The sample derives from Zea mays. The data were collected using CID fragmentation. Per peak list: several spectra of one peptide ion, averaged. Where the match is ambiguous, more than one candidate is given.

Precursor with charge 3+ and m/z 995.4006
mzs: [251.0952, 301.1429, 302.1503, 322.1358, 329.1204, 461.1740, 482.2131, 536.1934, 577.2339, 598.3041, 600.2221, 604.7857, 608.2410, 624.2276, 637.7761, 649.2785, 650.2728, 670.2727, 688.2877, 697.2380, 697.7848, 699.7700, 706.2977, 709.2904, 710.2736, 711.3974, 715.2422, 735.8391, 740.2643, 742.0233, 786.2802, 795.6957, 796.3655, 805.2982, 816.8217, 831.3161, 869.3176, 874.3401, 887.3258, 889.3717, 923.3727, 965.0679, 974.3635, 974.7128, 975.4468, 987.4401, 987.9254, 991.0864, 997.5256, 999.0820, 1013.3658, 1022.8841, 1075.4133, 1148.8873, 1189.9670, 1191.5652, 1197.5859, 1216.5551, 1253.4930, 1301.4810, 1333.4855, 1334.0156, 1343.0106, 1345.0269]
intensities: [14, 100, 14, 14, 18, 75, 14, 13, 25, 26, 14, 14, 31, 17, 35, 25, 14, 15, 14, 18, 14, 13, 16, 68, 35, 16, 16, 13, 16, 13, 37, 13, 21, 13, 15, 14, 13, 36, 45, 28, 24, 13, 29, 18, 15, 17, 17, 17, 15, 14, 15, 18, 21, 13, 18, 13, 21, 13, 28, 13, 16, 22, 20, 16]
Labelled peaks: y3 at 301.1429, y4 at 461.1740, y5 at 608.2410, y6 at 709.2904, y8 at 923.3727, b2 at 251.0952, b3 at 322.1358, b5 at 600.2221, b6 at 715.2422, b7 at 786.2802, b8 at 887.3258, b9 at 974.3635, b10 at 1075.4133, b6-H2O at 697.2380, b8-H2O at 869.3176, internal-C(cam)PA at 329.1204, internal-PSSYDV at 649.2785, y3 isotope at 302.1503, internal-PSSYDV isotope at 650.2728
Sequence: SYAYDDATSTFTC(cam)SGPSSYDVTFC(cam)PAN (99%)
Modifications: carbamidomethylation on C13 and carbamidomethylation on C24 | Matched intensity: 42% | Stretches of unproven order: S1-Y2, Y4-D5, F11-Y19, D20-V21, P25-N27